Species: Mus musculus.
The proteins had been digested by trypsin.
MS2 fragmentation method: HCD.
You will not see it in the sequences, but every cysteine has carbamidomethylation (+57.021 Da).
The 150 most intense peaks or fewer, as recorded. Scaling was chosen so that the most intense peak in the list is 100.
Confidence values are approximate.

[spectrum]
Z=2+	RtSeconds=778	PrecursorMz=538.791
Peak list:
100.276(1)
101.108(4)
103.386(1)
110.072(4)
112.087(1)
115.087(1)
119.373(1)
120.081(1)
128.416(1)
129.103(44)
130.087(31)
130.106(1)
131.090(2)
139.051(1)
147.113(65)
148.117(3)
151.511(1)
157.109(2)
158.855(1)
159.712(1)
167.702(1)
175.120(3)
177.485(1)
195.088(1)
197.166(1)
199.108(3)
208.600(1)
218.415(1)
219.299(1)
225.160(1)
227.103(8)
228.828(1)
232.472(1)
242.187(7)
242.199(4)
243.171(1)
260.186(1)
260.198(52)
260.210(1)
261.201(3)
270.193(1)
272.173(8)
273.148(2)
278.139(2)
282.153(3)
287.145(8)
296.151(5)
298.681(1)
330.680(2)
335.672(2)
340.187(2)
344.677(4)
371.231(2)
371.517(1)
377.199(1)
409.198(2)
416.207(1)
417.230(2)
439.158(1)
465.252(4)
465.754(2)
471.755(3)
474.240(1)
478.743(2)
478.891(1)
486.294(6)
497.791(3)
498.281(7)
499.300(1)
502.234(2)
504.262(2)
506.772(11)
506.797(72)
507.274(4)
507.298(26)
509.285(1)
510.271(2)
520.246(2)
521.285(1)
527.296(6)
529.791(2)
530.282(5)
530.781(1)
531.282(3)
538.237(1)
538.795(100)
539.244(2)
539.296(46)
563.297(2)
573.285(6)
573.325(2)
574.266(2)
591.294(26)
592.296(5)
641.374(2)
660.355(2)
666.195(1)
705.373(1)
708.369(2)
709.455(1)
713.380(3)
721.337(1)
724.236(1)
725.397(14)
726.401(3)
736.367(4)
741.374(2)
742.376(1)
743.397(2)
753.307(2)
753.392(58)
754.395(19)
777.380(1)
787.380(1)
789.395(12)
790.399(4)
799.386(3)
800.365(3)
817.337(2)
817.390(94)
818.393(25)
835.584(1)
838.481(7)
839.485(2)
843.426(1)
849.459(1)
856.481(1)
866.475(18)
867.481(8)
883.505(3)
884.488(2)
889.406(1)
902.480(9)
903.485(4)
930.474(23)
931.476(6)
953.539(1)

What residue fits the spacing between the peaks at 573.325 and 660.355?
That is a gap of 87.030, so it matches serine (S) (residue mass 87.032).

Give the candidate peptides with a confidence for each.
RLM(ox)SSPELK
How sure: 99%
Other contenders: -

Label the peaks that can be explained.
538.80 p^2+, 817.39 b7, 506.80 p-64^2+, 147.11 y1, 753.39 b7-64, 260.20 y2, 539.30 p^2+ isotope, 129.10 y1-18, 130.09 y1-17, 507.30 p-64^2+ isotope, 591.29 b5, 818.39 b7 isotope, 930.47 b8, 754.40 b7-64 isotope, 866.48 b8-64, 789.40 a7, 902.48 a8, 227.10 int PE, 287.15 b5-18^2+, 867.48 b8-64 isotope, 242.19 y2-18, 486.29 y4, 527.30 b5-64, 573.29 b5-18, 931.48 b8 isotope, 296.15 b5^2+, 530.28 p-17^2+, 592.30 b5 isotope, 242.20 a2, 344.68 b6^2+, 790.40 a7 isotope, 101.11 immonium K, 903.49 a8 isotope, 261.20 y2 isotope, 199.11 int PE-28, 148.12 y1 isotope, 800.37 b7-17, 799.39 b7-18, 335.67 b6-18^2+, 529.79 p-18^2+, 563.30 a5, 330.68 y6^2+, 417.23 b3, 504.26 b4, 340.19 int PEL, 409.20 b7^2+, 131.09 y1-17 isotope, 660.36 y6, 573.33 y5, 743.40 y7-64, 574.27 b5-17, 371.23 y3-18, 530.78 p-17^2+ isotope, 130.11 y1-18 isotope, 856.48 y8-64, 112.09 immonium R-17, 243.17 y2-17, 270.19 b2

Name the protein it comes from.
Apolipoprotein N (Apon, G3X9D6), residues 206 to 214.